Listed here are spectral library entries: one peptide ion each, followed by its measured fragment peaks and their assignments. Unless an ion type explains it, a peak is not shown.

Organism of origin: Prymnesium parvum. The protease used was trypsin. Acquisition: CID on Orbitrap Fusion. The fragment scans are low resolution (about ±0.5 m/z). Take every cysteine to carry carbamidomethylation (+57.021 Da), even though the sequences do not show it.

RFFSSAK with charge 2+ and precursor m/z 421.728
129.16 26 a1 or y1-H2O
147.11 37 y1
218.24 10 y2
286.21 4 b2-H2O
304.21 4 b2
305.27 8 y3
392.24 8 y4
412.77 41 prec-H2O^2
538.25 8 b4
607.26 8 b5-H2O
625.36 26 b5
626.22 9 b5+i
668.38 22 y6-H2O or a6
679.44 5 b6-NH3
696.39 100 b6
697.38 46 b6+i
How sure: 0.99

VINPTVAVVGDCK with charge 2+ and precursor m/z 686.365
213.15 8 b2
307.14 5 y2
327.19 42 b3
422.14 6 y3
479.23 24 y4
525.41 8 b5
571.37 23 y11-H2O^2
578.19 12 y5
580.34 52 y11^2
606.46 6 b6-H2O
624.52 10 b6
695.40 5 b7
748.38 39 y7
794.40 5 b8
829.46 5 y8-H2O
847.44 10 y8
893.70 7 b9
948.60 4 y9
950.54 6 b10
1045.58 100 y10
1159.61 66 y11
How sure: 0.99

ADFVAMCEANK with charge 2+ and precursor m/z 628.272
244.19 13 y2-NH3
261.20 11 y2
334.23 34 b3
405.17 20 a4
433.12 35 b4
504.20 33 b5
604.23 26 y5-NH3
619.24 74 prec-H2O^2
621.45 59 y5
635.33 14 b6
752.30 54 y6
795.18 13 b7
823.37 100 y7
922.51 18 y8
924.50 11 b8
995.38 17 b9
1109.51 23 b10
How sure: 0.99

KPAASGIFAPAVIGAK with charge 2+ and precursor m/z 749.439
279.14 8 b3-H2O
368.12 7 b4
388.30 9 y4
455.41 6 b5
625.36 28 b7
655.46 22 y7
685.48 32 y15^2
726.51 13 y8
740.40 100 prec-H2O^2
772.44 9 b8
843.57 9 b9
873.53 47 y9
986.59 7 y10
1011.58 6 b11
1043.74 22 y11
1110.65 13 b12
1130.64 12 y12
1201.69 18 y13
1223.65 11 b13
1272.86 18 y14
1369.77 7 y15
How sure: 0.99

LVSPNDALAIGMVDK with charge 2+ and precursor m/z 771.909
300.25 13 b3
361.11 11 y3
492.18 7 y4
549.32 64 y5
622.49 91 y12^2
626.28 11 b6
662.39 21 y6
663.35 8 y6+i
665.84 100 y13^2
669.35 11 a7
733.36 26 y7
734.36 8 y7+i
762.91 48 prec-H2O^2
810.50 9 b8
846.50 24 y8
881.53 15 b9
917.57 12 y9
994.53 27 b10
995.48 7 b10+i
1051.65 6 b11
1243.62 41 y12
1244.66 19 y12+i
1330.68 46 y13
1331.67 21 y13+i
How sure: 0.99

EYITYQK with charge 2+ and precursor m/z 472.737
136.10 2 imm(Y)
147.10 4 y1
257.14 3 y2-H2O
258.14 4 y2-NH3
265.14 3 a2
275.18 24 y2
293.12 6 b2
326.73 6 y5^2
388.19 60 b3-H2O
389.18 12 b3-H2O+i
438.27 38 y3
439.19 11 y3+i
463.75 100 prec-H2O^2
489.28 28 b4-H2O
490.32 8 b4-H2O+i
522.18 8 y4-NH3
539.33 98 y4
540.26 38 y4+i
634.27 7 y5-H2O
635.18 3 y5-H2O+i
652.38 19 y5
653.32 7 y5+i
How sure: 0.95